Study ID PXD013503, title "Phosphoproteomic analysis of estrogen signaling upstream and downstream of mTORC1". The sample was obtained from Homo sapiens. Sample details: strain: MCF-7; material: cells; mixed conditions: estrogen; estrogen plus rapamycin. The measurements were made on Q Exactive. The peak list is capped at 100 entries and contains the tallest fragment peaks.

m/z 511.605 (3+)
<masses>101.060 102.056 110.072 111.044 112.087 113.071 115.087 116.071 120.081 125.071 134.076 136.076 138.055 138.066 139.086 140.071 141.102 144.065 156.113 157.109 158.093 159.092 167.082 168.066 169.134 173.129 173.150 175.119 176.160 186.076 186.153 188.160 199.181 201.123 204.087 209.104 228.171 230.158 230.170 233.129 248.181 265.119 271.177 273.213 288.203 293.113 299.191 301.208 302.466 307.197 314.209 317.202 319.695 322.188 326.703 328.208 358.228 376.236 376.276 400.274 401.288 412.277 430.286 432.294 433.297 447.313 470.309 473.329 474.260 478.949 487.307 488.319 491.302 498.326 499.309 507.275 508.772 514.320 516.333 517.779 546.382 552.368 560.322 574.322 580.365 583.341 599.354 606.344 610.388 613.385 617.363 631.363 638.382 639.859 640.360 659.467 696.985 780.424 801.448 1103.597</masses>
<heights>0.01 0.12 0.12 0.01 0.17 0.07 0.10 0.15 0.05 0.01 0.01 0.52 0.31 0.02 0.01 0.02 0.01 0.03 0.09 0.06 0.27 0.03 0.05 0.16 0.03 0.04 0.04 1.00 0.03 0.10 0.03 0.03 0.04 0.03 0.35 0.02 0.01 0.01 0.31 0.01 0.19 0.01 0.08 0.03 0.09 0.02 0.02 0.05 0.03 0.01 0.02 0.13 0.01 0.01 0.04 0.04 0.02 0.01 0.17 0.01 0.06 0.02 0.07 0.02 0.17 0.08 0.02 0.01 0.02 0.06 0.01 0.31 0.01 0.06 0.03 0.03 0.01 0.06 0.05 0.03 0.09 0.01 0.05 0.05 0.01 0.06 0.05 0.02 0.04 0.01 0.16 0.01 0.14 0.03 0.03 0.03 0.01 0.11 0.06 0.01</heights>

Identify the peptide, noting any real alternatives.
1. [TMT6plex]-SLS[Phospho]RYESLLR	probable, 95%

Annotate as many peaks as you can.
imm. E = 102.056, imm. R-17 = 112.087, imm. Y = 136.076, y1-18 = 157.109, y1-17 = 158.093, int SL-28 = 173.129, y1 = 175.119, int SL = 201.123, tag ion = 230.170, int YE-28 = 265.119, y2-17 = 271.177, y2 = 288.203, int YE = 293.113, int SLL = 314.209, b1 = 317.202, b4-98^2+ = 328.208, y3 = 401.288, b2-18 = 412.277, b2 = 430.286, y4-18 = 470.309, b6-98^2+ = 474.260, prec-98^3+ = 478.949, y4 = 488.319, b3-98 = 499.309, b7-98^2+ = 517.779, b8-98^2+ = 574.322, y5-18 = 599.354, y5 = 617.363, y6 = 780.424

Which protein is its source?
Plexin-A3 (PLXNA3, P51805), residues 1594 to 1603.

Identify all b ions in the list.
b1 and b2.

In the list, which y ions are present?
y1, y2, y3, y4, y5 and y6.